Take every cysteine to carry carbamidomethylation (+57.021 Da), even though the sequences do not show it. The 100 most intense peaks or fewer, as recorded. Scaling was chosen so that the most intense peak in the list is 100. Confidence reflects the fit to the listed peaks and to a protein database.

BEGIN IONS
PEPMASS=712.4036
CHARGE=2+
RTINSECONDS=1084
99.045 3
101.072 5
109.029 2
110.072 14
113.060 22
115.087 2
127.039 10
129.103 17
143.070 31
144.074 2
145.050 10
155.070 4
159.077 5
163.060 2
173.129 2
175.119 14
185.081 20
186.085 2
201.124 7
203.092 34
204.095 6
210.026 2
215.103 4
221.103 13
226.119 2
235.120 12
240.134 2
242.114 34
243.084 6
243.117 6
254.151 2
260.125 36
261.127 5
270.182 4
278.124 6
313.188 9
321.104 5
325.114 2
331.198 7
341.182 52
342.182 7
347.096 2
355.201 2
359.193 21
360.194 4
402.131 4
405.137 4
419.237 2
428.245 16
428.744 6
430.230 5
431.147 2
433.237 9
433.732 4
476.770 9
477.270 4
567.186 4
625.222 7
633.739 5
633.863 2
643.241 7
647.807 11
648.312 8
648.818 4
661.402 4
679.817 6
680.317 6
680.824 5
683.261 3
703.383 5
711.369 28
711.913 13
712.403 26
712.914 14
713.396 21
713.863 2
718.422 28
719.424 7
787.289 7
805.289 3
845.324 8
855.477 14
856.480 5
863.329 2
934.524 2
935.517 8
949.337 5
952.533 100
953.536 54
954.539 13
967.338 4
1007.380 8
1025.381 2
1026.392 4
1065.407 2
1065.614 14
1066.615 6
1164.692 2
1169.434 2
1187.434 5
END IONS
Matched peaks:
mz,ion
175.119,y1
661.402,y6
718.422,y7
855.477,y8
428.245,y8++
952.533,y9
476.770,y9++
1065.614,y10
1164.692,y11
159.077,b2
260.125,b3
359.193,b4
419.237,y8-H2O++
934.524,y9-H2O
242.114,b3-H2O
341.182,b4-H2O
331.198,a4
712.403,precursor++
173.129,int. TV-CO
201.124,int. TV
235.120,int. PH
110.072,H immonium
243.117,b3-H2O isotope
261.127,b3 isotope
360.194,b4 isotope
428.744,y8++ isotope
477.270,y9++ isotope
719.424,y7 isotope
856.480,y8 isotope
953.536,y9 isotope
954.539,y9 2nd isotope
1066.615,y10 isotope
Best match: SATVLPHGTGKTVR - confident
Mods: none | Calculated mass: 1422.7943 Da | Matched intensity: 52% | Backbone bonds with an ion: 8 of 13 | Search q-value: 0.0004 | Order not shown by the fragments: S1-A2, T9-V13

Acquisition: Cleavage enzyme: trypsin. The measurements used Q Exactive HF as the mass spectrometer and HCD for fragmentation.